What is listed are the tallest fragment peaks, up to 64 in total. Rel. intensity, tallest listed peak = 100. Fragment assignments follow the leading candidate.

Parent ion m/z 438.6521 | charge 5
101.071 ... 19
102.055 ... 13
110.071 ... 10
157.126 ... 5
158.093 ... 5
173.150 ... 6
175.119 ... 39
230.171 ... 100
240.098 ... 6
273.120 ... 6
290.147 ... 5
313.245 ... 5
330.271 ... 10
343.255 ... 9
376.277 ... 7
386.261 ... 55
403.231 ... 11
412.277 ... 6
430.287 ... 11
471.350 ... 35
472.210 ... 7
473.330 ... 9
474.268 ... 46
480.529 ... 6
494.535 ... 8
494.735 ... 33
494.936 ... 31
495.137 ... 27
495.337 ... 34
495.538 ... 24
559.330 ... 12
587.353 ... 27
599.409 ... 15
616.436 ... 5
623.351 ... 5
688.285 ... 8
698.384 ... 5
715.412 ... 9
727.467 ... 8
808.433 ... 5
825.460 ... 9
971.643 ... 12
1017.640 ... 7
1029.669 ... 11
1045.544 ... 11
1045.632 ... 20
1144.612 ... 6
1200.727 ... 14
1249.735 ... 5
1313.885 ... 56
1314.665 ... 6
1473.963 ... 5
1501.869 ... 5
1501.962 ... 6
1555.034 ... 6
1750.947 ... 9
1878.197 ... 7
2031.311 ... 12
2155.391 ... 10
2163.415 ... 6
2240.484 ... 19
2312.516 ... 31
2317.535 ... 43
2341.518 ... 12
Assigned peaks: 230.171 tag ion, 175.119 y1+, 1045.632 b5+, 102.055 imm(E), 559.330 b3+, 1045.544 y6+, 430.287 b2+, 110.071 imm(H), 343.255 b1+, 688.285 y5+, 1017.640 a5+, 472.210 y3+, 1144.612 y7+, 1501.962 b7+, 412.277 b2-H2O+, 1501.869 y8+, 158.093 y1-NH3+, 1473.963 a7+
Peptide matches:
* (+229.16)-LSEEK(+229.16)VK(+229.16)SEC(+57.02)HR (near certain)
PTMs: a TMT 6/10/11-plex tag on the N-terminus, a TMT 6/10/11-plex tag on K5, a TMT 6/10/11-plex tag on K7 and carbamidomethylation on C10
Calculated mass: 2188.2243 Da
Error: -0.1 ppm
From protein: Transport and Golgi organization protein 1 homolog (MIA3, Q5JRA6)
Order not shown by the fragments: S8-E9, C10-H11

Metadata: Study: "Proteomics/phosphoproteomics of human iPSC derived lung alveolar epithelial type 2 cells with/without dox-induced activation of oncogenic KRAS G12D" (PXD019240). This sample is of Homo sapiens origin. Experimental condition: strain: iPSC line with NKX2-1 GFP and SFTPC tdTomato reporters; material: iPSC-derived alveolar epithelial type 2 cells; genotype: doxycycline-inducible KRAS G12D in AAVS1; extract: whole proteome; tmt mix: doxycycline vs vehicle. Protein cleavage by trypsin. The spectra were recorded on Q Exactive HF-X. Peaks come from MaxQuant's processed lists, in which most multiply charged fragments are given as 1+.